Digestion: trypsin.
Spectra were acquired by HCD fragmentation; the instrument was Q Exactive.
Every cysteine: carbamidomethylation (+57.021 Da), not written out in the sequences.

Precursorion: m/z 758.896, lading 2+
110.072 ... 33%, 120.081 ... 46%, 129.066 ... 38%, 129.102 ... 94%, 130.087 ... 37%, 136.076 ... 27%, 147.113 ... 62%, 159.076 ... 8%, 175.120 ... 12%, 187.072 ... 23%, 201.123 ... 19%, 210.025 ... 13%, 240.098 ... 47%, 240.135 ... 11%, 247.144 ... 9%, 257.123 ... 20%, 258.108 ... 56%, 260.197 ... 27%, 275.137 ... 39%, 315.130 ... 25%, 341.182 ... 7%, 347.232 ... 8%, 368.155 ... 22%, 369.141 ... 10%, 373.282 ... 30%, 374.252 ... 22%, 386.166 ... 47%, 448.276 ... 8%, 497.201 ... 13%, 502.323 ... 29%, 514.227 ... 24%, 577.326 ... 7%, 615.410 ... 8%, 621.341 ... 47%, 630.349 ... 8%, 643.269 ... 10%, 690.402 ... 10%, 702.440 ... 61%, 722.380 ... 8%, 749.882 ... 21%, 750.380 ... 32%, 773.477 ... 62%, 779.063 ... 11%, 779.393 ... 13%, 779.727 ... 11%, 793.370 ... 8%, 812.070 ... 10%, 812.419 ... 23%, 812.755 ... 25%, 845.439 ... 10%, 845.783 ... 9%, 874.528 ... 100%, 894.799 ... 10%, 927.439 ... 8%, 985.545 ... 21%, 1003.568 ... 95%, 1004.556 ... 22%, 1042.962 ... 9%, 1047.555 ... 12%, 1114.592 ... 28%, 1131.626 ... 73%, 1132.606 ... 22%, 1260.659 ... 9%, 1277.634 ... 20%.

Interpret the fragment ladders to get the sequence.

Since the precursor at m/z 758.896 has charge 2+, its neutral mass is 1515.777 Da.

y ladder (C-terminus first), start = water + proton (19.018):
y1 147.113: +128.095 = K
y2 260.197: +113.084 = L/I
y3 373.282: +113.085 = L/I
y4 502.323: +129.041 = E
y5 615.410: +113.087 = L/I
y6 702.440: +87.030 = S
y7 773.477: +71.037 = A
y8 874.528: +101.051 = T
y9 1003.568: +129.040 = E
y10 1131.626: +128.058 = Q
Remainder from the last y ion to MH+: 385.16 = an unresolved gap

b ladder, starting at 1.007 for a proton, read from the N-terminus:
b 129.066: +128.059 = possibly Q, or A + G
b 258.108: +129.042 = E
b 386.166: +128.058 = Q
b 514.227: +128.061 = Q
b 643.269: +129.042 = E

Combined: <gap 128.059>EQQETASLELLK. These steps give only the mass of each gap. Leu and Ile weigh the same, so both are written L.

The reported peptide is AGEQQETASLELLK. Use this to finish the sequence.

AG accounts for the 128.059 gap (calc. 128.059).
Its calculated mass is 1515.778 Da, and the precursor gives 1515.777.

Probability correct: 99%
Ions assigned:
b2 129.066
y1-H2O 129.102
y1-NH3 130.087
y1 147.113
internal AS 159.076
internal GE 187.072
internal SL 201.123
b3-H2O 240.098
internal QQ 257.123
b3 258.108
y2 260.197
internal GEQ 315.130
b4-H2O 368.155
b4-NH3 369.141
y3 373.282
b4 386.166
b5-NH3 497.201
y4 502.323
b5 514.227
y5 615.410
y11-H2O++ 621.341
y11++ 630.349
b6 643.269
y6 702.440
precursor-NH3++ 750.380
y7 773.477
y8 874.528
y9 1003.568
y10-NH3 1114.592
y10 1131.626